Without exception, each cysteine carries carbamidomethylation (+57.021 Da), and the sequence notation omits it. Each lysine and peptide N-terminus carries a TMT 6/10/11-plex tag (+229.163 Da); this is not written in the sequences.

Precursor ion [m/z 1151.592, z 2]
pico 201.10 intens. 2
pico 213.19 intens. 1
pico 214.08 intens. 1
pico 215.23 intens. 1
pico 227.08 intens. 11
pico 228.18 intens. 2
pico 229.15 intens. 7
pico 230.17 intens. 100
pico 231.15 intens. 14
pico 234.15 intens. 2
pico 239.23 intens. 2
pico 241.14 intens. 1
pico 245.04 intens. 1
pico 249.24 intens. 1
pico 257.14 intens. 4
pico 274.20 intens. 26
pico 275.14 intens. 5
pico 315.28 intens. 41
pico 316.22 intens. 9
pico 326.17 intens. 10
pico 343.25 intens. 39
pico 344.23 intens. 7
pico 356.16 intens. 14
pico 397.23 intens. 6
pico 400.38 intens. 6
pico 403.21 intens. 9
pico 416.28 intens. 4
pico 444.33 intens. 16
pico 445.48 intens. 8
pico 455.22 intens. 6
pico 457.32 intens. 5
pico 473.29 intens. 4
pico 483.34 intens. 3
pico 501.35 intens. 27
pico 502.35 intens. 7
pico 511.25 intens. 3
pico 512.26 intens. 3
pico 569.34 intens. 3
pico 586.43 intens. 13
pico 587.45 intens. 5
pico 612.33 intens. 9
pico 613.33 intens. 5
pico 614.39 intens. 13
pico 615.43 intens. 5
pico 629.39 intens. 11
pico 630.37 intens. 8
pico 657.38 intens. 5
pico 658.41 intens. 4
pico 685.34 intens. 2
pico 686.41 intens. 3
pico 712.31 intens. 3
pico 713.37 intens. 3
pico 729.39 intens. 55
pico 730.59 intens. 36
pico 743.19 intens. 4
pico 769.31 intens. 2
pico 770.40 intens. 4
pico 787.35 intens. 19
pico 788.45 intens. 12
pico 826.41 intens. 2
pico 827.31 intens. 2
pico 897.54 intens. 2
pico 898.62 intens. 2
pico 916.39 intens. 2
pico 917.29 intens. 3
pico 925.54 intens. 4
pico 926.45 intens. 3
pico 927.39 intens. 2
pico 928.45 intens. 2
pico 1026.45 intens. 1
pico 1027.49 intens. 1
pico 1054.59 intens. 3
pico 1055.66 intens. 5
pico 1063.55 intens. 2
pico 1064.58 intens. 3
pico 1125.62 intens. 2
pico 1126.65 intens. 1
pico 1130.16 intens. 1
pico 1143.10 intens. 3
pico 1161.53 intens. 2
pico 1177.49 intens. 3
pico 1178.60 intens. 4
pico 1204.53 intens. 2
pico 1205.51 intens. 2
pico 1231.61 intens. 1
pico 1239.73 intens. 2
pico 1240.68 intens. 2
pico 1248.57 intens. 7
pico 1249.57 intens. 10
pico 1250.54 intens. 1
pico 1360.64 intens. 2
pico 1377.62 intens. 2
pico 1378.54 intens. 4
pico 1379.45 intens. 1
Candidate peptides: {"ITGLDPVEANFEGTPEEVR": "near certain"}
Formula: C98[13C]4H161N24[15N]O35
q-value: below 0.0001
Taxon: Mus musculus
Residues whose order the peaks leave open: E12-T14, P15-E16, V18-R19
Fragment annotation: {"257.14": "y2-NH3", "274.20": "y2", "315.28": "a1", "343.25": "b1", "403.21": "y3", "416.28": "a2", "444.33": "b2", "473.29": "a3", "483.34": "b3-H2O", "501.35": "b3", "502.35": "b3 13C", "586.43": "a4", "612.33": "y5-NH3", "613.33": "y5-NH3 13C", "614.39": "b4", "615.43": "b4 13C", "629.39": "y5", "729.39": "b5", "770.40": "y7-NH3", "787.35": "y7 or y14++", "826.41": "b6", "897.54": "a7", "916.39": "y8", "925.54": "b7", "1054.59": "b8", "1063.55": "y9", "1125.62": "b9", "1126.65": "b9 13C", "1177.49": "y10", "1239.73": "b10", "1240.68": "b10 13C", "1248.57": "y11", "1377.62": "y12"}

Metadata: This sample is of Mus musculus origin. Enzyme: trypsin. The spectra were recorded on Orbitrap Eclipse. The fragment scans are low resolution (about ±0.5 m/z).